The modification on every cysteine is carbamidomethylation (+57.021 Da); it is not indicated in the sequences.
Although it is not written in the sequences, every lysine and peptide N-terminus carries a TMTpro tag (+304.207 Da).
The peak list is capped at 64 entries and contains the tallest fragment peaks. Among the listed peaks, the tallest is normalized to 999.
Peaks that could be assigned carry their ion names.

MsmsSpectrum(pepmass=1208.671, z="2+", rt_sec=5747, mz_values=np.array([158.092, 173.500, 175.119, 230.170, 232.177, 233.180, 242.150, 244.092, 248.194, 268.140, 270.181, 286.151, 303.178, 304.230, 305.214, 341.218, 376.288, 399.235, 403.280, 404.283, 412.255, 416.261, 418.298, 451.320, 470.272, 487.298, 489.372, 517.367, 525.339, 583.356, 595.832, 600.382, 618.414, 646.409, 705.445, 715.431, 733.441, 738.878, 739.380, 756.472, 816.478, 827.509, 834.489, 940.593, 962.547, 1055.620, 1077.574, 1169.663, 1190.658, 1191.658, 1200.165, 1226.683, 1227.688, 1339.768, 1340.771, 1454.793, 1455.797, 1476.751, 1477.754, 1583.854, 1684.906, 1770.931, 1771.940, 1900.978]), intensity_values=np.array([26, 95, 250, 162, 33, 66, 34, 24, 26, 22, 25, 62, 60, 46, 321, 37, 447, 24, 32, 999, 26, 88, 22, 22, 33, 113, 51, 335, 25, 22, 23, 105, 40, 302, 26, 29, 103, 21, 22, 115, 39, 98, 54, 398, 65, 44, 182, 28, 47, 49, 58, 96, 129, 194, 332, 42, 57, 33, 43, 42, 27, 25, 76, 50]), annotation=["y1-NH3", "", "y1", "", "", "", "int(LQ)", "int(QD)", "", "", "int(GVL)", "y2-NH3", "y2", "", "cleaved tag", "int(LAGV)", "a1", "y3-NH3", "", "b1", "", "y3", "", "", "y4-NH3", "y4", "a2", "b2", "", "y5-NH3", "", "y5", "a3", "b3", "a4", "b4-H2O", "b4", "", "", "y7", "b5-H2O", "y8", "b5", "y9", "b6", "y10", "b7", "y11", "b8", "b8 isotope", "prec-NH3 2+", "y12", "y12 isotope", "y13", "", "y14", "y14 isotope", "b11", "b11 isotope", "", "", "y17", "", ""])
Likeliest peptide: VIESTQDLGNDLAGVLALQR - confident
Mods: only the fixed ones | Elemental formula: C98[13C]7H179N27[15N]2O35 | Explained intensity: 82% | Cleavages seen: 18 of 19 | Protein match: Spectrin beta chain, non-erythrocytic 2 (Sptbn2, Q9QWN8) | Location: 980-999 | Order not fixed by the main ion series: G14-V15

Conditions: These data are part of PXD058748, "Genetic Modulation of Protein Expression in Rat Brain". The sample was sourced from Rattus norvegicus. The sample: material: whole brain. Peptides were produced with trypsin as the protease. Fragment spectra were generated by HCD and measured on Orbitrap Fusion.